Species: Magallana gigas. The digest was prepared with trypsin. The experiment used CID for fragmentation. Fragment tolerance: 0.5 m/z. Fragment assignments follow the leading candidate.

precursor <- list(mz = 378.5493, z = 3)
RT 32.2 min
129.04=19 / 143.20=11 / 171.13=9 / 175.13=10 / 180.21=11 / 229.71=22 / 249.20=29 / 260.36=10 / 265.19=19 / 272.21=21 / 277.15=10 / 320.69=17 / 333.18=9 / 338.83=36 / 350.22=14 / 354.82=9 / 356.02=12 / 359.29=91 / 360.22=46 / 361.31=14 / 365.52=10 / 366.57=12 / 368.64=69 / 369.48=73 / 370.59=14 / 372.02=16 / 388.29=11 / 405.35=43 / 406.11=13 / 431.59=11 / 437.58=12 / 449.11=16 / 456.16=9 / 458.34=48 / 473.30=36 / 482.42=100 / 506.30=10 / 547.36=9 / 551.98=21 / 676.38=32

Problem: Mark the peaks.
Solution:
175.13  y(1) +R
272.21  y(2) +P
359.29  y(3) +S
180.21  y(3)++
458.34  y(4) +V
229.71  y(4)++
482.42  y(8)++
171.13  b(2) +GI
547.36  b(5) +KTF
676.38  b(6) +E
338.83  b(6)++
388.29  b(7)++ +V
143.20  a(2)

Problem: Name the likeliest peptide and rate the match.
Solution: GIKTFEVSPR
Match confidence: high

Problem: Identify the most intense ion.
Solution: The peak at m/z 482.42 is the ion y(8)++, which here means the last 8 residues (KTFEVSPR), charge 2+.

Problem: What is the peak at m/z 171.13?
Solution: You are looking at b(2) at m/z 171.13, which corresponds to the first 2 residues (GI), charge 1+.

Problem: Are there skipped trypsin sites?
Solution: Missed sites: 1, after K3.

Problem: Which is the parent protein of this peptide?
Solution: Fibropellin-1 (A0A8W8JHD7), residues 1230 to 1239 (shared; other genes: 1).